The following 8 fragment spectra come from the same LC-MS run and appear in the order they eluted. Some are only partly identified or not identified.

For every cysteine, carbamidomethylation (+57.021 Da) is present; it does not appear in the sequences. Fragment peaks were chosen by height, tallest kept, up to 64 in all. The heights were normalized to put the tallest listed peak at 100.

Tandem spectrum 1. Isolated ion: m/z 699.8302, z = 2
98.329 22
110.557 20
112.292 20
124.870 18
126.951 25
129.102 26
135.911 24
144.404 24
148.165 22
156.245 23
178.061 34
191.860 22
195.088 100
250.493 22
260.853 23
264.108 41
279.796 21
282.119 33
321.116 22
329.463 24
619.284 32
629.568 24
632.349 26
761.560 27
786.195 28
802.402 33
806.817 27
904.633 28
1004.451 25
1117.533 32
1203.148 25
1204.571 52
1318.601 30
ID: GHSLSDGLDDVQR (90%)
Chemical formula: C56H91N19O23
Explained intensity: 33%
Protein match: Metaxin-2 (MTX2, A0A671U6C0)
Ions assigned:
98.329 22 ?
110.557 20 ?
112.292 20 ?
124.870 18 ?
126.951 25 ?
129.102 26 ?
135.911 24 ?
144.404 24 ?
148.165 22 ?
156.245 23 ?
178.061 34 ?
191.860 22 ?
195.088 100 b_2+
250.493 22 ?
260.853 23 ?
264.108 41 b_3-H2O+
279.796 21 ?
282.119 33 b_3+
321.116 22 ?
329.463 24 ?
619.284 32 ?
629.568 24 ?
632.349 26 ?
761.560 27 ?
786.195 28 ?
802.402 33 y_7+
806.817 27 ?
904.633 28 ?
1004.451 25 y_9+
1117.533 32 y_10+
1203.148 25 ?
1204.571 52 y_11+
1318.601 30 ?

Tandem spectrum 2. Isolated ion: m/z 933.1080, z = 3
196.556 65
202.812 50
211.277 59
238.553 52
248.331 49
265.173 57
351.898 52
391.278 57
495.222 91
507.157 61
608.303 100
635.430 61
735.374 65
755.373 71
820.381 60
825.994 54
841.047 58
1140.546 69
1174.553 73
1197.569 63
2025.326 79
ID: HTGSGILSMANAGPNTNGSQFFICTSK (60%) or another sequence or form (40%)
Ions assigned:
196.556 65 ?
202.812 50 ?
211.277 59 ?
238.553 52 ?
248.331 49 ?
265.173 57 ?
351.898 52 ?
391.278 57 ?
495.222 91 y_4+
507.157 61 ?
608.303 100 y_5+
635.430 61 ?
735.374 65 b_8-H2O+
755.373 71 y_6+
820.381 60 y_15-H2O++
825.994 54 ?
841.047 58 ?
1140.546 69 b_12+
1174.553 73 y_10+
1197.569 63 b_13+
2025.326 79 ?

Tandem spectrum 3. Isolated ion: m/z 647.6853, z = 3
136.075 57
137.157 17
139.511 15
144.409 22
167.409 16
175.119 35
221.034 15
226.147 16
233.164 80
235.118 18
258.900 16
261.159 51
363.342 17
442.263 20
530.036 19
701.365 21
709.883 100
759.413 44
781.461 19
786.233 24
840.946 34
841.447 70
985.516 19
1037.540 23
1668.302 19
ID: LFYVPQRPYMTLGSLR (90%)
Chemical formula: C91H141N23O22S
Explained intensity: 57%
Protein match: ATP-binding cassette sub-family D member 3 (ABCD3, A0A671Y0Z1)
Ions assigned:
136.075 57 imm. Y
137.157 17 ?
139.511 15 ?
144.409 22 ?
167.409 16 ?
175.119 35 y_1+
221.034 15 ?
226.147 16 ?
233.164 80 a_2+
235.118 18 ?
258.900 16 ?
261.159 51 b_2+
363.342 17 ?
442.263 20 ?
530.036 19 ?
701.365 21 y_12-NH3++
709.883 100 y_12++
759.413 44 y_13++
781.461 19 ?
786.233 24 ?
840.946 34 y_14++
841.447 70 ?
985.516 19 ?
1037.540 23 y_9+
1668.302 19 ?

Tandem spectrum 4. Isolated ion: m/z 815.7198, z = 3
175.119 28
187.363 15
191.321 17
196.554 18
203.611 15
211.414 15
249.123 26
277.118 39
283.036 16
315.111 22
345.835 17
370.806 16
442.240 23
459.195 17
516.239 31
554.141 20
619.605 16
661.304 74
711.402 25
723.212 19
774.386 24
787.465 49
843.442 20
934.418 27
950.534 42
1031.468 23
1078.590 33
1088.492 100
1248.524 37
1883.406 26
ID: ILGDVGGVVMANACGPCIGQWDR (90%)
Chemical formula: C103H165N31O32S3
Explained intensity: 48%
Protein match: Aconitate hydratase, mitochondrial (ACO2, A0A671U3Z9)
Ions assigned:
175.119 28 y_1+
187.363 15 ?
191.321 17 ?
196.554 18 ?
203.611 15 ?
211.414 15 ?
249.123 26 ?
277.118 39 ?
283.036 16 ?
315.111 22 internal CGP
345.835 17 ?
370.806 16 ?
442.240 23 ?
459.195 17 y_3-NH3+
516.239 31 y_8++
554.141 20 ?
619.605 16 ?
661.304 74 y_5+
711.402 25 b_8+
723.212 19 ?
774.386 24 y_6+
787.465 49 ?
843.442 20 ?
934.418 27 y_7+
950.534 42 ?
1031.468 23 y_8+
1078.590 33 ?
1088.492 100 y_9+
1248.524 37 y_10+
1883.406 26 ?

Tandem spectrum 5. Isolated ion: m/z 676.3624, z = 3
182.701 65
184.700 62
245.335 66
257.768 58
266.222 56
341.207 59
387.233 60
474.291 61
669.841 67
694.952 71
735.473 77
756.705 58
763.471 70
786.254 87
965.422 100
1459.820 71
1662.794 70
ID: LPVVVGGLLDVDCSEDVIK (60%) or another sequence or form (40%)
Ions assigned:
182.701 65 ?
184.700 62 ?
245.335 66 ?
257.768 58 ?
266.222 56 ?
341.207 59 ?
387.233 60 ?
474.291 61 y_4+
669.841 67 ?
694.952 71 ?
735.473 77 b_8+
756.705 58 ?
763.471 70 ?
786.254 87 ?
965.422 100 y_8+
1459.820 71 ?
1662.794 70 ?

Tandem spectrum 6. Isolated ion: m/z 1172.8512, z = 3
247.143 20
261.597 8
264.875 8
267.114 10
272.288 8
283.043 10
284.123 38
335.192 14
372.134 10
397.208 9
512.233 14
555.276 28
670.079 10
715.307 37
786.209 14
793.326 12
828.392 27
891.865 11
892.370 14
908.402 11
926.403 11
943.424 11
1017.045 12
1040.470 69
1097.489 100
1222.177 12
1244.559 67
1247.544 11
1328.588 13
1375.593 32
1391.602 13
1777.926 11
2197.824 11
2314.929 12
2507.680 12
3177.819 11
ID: VFPADLDQTAM[Oxidation]HGESSYYIMFGPDICGYSTK (50%) or VFPADLDQTAMHGESSYYIM[Oxidation]FGPDICGYSTK (35%)
The fragments leave the site open.
Ions assigned for the first candidate:
247.143 20 b_2+
261.597 8 ?
264.875 8 ?
267.114 10 ?
272.288 8 ?
283.043 10 ?
284.123 38 internal PAD
335.192 14 y_3+
372.134 10 ?
397.208 9 internal PADL
512.233 14 internal PADLD
555.276 28 y_5+
670.079 10 ?
715.307 37 y_6+
786.209 14 ?
793.326 12 ?
828.392 27 y_7+
891.865 11 ?
892.370 14 ?
908.402 11 ?
926.403 11 ?
943.424 11 y_8+
1017.045 12 ?
1040.470 69 y_9+
1097.489 100 y_10+
1222.177 12 ?
1244.559 67 y_11+
1247.544 11 ?
1328.588 13 ?
1375.593 32 y_12+
1391.602 13 ?
1777.926 11 ?
2197.824 11 ?
2314.929 12 ?
2507.680 12 ?
3177.819 11 ?

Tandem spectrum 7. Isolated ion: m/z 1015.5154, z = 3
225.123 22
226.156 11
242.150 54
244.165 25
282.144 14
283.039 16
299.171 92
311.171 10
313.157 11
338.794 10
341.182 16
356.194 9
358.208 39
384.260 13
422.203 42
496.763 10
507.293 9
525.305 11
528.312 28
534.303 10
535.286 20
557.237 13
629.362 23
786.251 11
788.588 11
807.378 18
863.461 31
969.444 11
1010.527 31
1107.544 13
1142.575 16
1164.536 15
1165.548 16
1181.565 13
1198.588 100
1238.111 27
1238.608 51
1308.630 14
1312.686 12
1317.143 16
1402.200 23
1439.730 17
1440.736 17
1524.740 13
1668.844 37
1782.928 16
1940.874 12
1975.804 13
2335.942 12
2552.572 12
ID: LQGLGTPGTWDHITQQIGMFSFTGLNPK (90%)
Chemical formula: C138H210N36O40S
Explained intensity: 68%
Protein match: Aspartate aminotransferase (GOT1, A0A671WT87)
Ions assigned:
225.123 22 b_2-NH3+
226.156 11 y_2-H2O+
242.150 54 b_2+
244.165 25 y_2+
282.144 14 b_3-NH3+
283.039 16 ?
299.171 92 b_3+
311.171 10 ?
313.157 11 ?
338.794 10 ?
341.182 16 y_3-NH3+
356.194 9 internal QGLG
358.208 39 y_3+
384.260 13 ?
422.203 42 ?
496.763 10 y_9-H2O++
507.293 9 ?
525.305 11 ?
528.312 28 y_5+
534.303 10 ?
535.286 20 ?
557.237 13 internal PGTWD
629.362 23 y_6+
786.251 11 ?
788.588 11 ?
807.378 18 ?
863.461 31 y_8+
969.444 11 ?
1010.527 31 y_9+
1107.544 13 ?
1142.575 16 ?
1164.536 15 ?
1165.548 16 ?
1181.565 13 y_11-NH3+
1198.588 100 y_11+
1238.111 27 y_22++
1238.608 51 y_22++ isotope
1308.630 14 y_24-NH3++
1312.686 12 ?
1317.143 16 y_24++
1402.200 23 y_26++
1439.730 17 y_13+
1440.736 17 y_13+ isotope
1524.740 13 ?
1668.844 37 y_15+
1782.928 16 ?
1940.874 12 ?
1975.804 13 ?
2335.942 12 ?
2552.572 12 ?

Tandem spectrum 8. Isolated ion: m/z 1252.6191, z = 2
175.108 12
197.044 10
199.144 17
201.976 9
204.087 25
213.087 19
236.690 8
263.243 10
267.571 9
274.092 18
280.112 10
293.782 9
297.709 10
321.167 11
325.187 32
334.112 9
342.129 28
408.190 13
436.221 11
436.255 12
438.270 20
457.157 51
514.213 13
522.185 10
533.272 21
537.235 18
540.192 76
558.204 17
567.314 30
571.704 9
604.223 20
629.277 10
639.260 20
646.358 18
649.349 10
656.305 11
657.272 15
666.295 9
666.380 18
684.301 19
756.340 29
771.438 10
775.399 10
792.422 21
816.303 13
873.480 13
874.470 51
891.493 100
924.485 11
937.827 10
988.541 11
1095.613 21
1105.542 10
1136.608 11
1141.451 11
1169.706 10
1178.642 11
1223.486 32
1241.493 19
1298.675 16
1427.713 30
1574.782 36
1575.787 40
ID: GPAPLNLEVPFYEFPDEDTVVVG (90%)
Chemical formula: C117H170N24O37
Explained intensity: 53%
Protein match: Cytochrome b-c1 complex subunit Rieske, mitochondrial (UQCRFS1, A0A0F6MX77)
Ions assigned:
175.108 12 y_2+
197.044 10 ?
199.144 17 ?
201.976 9 ?
204.087 25 ?
213.087 19 ?
236.690 8 ?
263.243 10 ?
267.571 9 ?
274.092 18 ?
280.112 10 ?
293.782 9 ?
297.709 10 ?
321.167 11 ?
325.187 32 internal PLN
334.112 9 ?
342.129 28 internal PDE
408.190 13 internal PFY
436.221 11 ?
436.255 12 b_5+
438.270 20 internal PLNL
457.157 51 internal PDED
514.213 13 ?
522.185 10 ?
533.272 21 b_6-NH3+
537.235 18 internal PFYE
540.192 76 ?
558.204 17 internal PDEDT
567.314 30 internal PLNLE
571.704 9 ?
604.223 20 ?
629.277 10 ?
639.260 20 ?
646.358 18 b_7-NH3+
649.349 10 ?
656.305 11 ?
657.272 15 internal PDEDTV
666.295 9 ?
666.380 18 internal PLNLEV
684.301 19 internal PFYEF
756.340 29 ?
771.438 10 ?
775.399 10 b_8-NH3+
792.422 21 b_8+
816.303 13 ?
873.480 13 b_9-H2O+
874.470 51 b_9-NH3+
891.493 100 b_9+
924.485 11 ?
937.827 10 ?
988.541 11 b_10+
1095.613 21 ?
1105.542 10 ?
1136.608 11 ?
1141.451 11 ?
1169.706 10 ?
1178.642 11 ?
1223.486 32 ?
1241.493 19 ?
1298.675 16 b_12+
1427.713 30 b_13+
1574.782 36 b_14+
1575.787 40 b_14+ isotope

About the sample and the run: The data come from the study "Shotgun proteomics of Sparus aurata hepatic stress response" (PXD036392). The origin of the sample is Sparus aurata. Sample details: material: liver; trial: net handling; time: 45 days. Protein digestion was performed with trypsin. The instrument was Q Exactive.